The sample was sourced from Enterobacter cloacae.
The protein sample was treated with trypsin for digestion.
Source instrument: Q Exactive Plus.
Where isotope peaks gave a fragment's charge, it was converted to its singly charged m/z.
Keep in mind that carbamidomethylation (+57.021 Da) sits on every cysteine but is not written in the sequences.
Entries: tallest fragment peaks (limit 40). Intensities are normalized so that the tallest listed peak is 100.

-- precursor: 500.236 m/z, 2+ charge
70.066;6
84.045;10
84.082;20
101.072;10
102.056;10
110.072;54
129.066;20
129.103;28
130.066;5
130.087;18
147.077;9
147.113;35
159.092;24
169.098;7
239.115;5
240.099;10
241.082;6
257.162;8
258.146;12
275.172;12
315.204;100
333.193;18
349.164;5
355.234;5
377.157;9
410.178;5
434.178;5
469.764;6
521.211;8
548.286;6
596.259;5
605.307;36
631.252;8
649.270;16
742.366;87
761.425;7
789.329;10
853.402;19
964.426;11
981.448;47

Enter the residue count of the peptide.
It has 8 residues.

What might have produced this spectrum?
EQHGSQWK (0.99)

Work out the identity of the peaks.
m/z 147.113: y1
m/z 333.193: y2
m/z 548.286: y4
m/z 605.307: y5
m/z 742.366: y6
m/z 129.103: y1-H2O
m/z 130.087: y1-NH3
m/z 853.402: y7-NH3
m/z 240.099: b2-H2O
m/z 241.082: b2-NH3
m/z 377.157: b3-H2O
m/z 434.178: b4-H2O
m/z 521.211: b5-H2O
m/z 649.270: b6-H2O
m/z 102.056: a1
m/z 410.178: internal-QHGS
m/z 84.045: imm. E-H2O
m/z 84.082: imm. K-NH3
m/z 101.072: imm. Q
m/z 110.072: imm. H
m/z 159.092: imm. W